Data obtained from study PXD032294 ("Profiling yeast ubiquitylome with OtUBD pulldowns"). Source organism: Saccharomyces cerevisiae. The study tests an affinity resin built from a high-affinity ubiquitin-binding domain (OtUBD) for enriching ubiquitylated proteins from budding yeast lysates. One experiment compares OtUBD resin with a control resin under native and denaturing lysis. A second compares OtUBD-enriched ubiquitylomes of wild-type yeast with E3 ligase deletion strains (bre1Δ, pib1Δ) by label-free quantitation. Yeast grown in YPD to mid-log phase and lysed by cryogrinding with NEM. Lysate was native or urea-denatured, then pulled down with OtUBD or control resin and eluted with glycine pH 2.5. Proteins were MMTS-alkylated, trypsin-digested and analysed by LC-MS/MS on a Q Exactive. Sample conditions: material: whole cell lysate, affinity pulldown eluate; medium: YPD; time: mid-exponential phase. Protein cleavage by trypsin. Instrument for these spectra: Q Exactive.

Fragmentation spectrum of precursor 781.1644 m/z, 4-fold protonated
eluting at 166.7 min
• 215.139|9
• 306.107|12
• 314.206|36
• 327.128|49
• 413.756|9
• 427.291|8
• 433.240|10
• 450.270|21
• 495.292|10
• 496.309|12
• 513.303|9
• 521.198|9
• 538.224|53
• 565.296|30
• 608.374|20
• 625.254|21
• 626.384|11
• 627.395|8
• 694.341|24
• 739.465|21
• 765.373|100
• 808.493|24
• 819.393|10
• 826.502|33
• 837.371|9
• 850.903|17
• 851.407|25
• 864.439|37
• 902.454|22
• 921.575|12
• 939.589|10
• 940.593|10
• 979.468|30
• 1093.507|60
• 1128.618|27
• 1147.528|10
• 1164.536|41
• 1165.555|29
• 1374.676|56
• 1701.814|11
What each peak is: 450.27 (y3 +W[Trp->Kynurenin]IK), 565.30 (y4 +D), 694.34 (y5 +E), 765.37 (y6 +A), 864.44 (y7 +V), 979.47 (y8 +D), 1093.51 (y9 +N), 1164.54 (y10 +A), 1374.68 (y12 +PL), 850.90 (y15^2 +PND), 314.21 (b3 +TVL), 427.29 (b4 +L), 627.40 (b6 +SI), 826.50 (b8 +QA), 939.59 (b9 +L), 433.24 (y3-NH3), 1147.53 (y10-NH3), 496.31 (b5-H2O), 808.49 (b8-H2O), 921.58 (b9-H2O), 306.11 (internal DW[Trp->Kynurenin]), 327.13 (internal PND), 538.22 (internal PNPND), 851.41 (y15^2+i), 940.59 (b9+i)
Sequence: TVLLSIQALLASPNPNDPLANDVAEDW[Trp->Kynurenin]IK
Estimated probability: 90%
Modifications: oxidation to kynurenine on W27
Formula: C139H225N35O46
Monoisotopic mass: 3120.6343 Da
Intensity explained: 76%
Bond coverage: 15 of 28
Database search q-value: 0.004
Taxon: Saccharomyces cerevisiae
Stretches of unproven order: T1-L3, S5-I6, Q7-A8, L10-N14, P15-D17, P18-L19, W27-K29